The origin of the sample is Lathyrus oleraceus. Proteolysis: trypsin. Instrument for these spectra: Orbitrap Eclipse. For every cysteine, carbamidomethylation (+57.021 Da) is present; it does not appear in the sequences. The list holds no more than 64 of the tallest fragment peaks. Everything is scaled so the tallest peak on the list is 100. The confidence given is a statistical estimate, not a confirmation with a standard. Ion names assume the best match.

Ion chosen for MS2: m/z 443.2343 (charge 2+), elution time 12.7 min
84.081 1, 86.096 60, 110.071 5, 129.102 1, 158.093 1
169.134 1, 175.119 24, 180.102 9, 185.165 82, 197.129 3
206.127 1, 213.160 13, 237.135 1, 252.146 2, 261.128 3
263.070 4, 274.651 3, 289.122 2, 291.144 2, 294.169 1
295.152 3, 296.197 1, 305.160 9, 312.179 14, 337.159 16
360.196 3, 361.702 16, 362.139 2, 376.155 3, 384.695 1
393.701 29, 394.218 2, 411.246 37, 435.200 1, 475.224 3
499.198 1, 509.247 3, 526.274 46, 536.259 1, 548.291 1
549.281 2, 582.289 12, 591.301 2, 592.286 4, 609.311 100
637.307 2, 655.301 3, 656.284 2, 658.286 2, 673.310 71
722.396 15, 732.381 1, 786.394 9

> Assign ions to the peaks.
y1	175.119
y2	312.179
y3	411.246
y4	526.274
y5	673.310
y5^2	337.159
y6	786.394
y6^2	393.701
b2	213.160
b3	360.196
b4	475.224
y1-17	158.093
y2-18	294.169
y2-17	295.152
y3-17	394.218
y4-17	509.247
y5-64	609.311
y5-18	655.301
y5-17	656.284
y5-64^2	305.160
y6-64	722.396
y6-64^2	361.702
y6-18^2	384.695
b3-64	296.197
a2	185.165
internal VH	237.135
internal IM[Oxidation]	261.128
internal M[Oxidation]D	263.070
internal M[Oxidation]DV	362.139
internal IM[Oxidation]D	376.155
internal M[Oxidation]DVH	499.198
immonium L/I	86.096
immonium H	110.071

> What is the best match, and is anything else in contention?
VIM[Oxidation]DVHR - 0.99

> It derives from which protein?
Protein TIC110, chloroplastic (TIC110, O24303, Pisum sativum), residues 750 to 756; number of other genes with the same peptide: 1.

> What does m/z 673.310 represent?
The ion y5 gives the peak at m/z 673.310; it corresponds to the last 5 residues (MDVHR), charge 1+.

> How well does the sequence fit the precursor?
The computed m/z is 443.2342; the error is therefore +0.3 ppm.